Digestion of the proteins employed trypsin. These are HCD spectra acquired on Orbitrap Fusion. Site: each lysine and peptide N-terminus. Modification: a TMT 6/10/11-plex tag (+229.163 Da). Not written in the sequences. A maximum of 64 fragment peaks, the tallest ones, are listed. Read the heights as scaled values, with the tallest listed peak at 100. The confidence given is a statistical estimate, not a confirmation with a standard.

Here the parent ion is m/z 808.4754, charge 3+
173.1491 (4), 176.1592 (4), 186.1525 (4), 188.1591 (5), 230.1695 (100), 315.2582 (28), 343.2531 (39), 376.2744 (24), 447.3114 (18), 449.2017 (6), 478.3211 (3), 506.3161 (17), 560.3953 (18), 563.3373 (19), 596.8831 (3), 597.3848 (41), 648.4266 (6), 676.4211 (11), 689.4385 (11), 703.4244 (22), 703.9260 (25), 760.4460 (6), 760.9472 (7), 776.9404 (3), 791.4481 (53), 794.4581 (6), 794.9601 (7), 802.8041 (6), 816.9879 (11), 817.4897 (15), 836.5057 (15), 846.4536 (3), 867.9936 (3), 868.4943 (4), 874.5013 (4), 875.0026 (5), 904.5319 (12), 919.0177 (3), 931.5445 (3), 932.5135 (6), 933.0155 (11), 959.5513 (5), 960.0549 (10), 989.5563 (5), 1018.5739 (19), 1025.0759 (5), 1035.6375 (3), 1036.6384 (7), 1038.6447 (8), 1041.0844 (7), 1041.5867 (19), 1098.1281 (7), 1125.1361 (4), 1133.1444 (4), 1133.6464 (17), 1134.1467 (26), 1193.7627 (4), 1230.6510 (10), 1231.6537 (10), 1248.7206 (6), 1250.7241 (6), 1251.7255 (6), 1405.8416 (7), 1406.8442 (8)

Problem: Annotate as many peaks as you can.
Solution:
- 376.2744: y1
- 447.3114: y2
- 560.3953: y3
- 689.4385: y4
- 836.5057: y5
- 1193.7627: y6
- 597.3848: y6^2+
- 1405.8416: y8
- 703.4244: y8^2+
- 760.4460: y9^2+
- 816.9879: y10^2+
- 874.5013: y11^2+
- 959.5513: y13^2+
- 1041.0844: y14^2+
- 343.2531: b1
- 506.3161: b2
- 563.3373: b3
- 676.4211: b4
- 791.4481: b5
- 904.5319: b6
- 1018.5739: b7
- 1230.6510: b9
- 794.4581: b10^2+
- 867.9936: b11^2+
- 932.5135: b12^2+
- 315.2582: a1
- 478.3211: a2
- 648.4266: a4
- 802.8041: p-NH3^3+
- 449.2017: internal YGID
- 846.4536: internal PDKFE
- 230.1695: whole tag
- 703.9260: y8^2+ isotope
- 760.9472: y9^2+ isotope
- 794.9601: b10^2+ isotope
- 817.4897: y10^2+ isotope
- 868.4943: b11^2+ isotope
- 875.0026: y11^2+ isotope
- 933.0155: b12^2+ isotope
- 960.0549: y13^2+ isotope
- 1231.6537: b9 isotope
- 1406.8442: y8 isotope

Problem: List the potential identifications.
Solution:
* IYGIDINPDKFELAK (0.99)

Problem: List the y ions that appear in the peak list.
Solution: y1, y2, y3, y4, y5, y6, y8, y9, y10, y11, y13 and y14.

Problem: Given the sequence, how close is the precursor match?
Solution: Referenced to the computed m/z of 808.4766, the error is -1.5 ppm.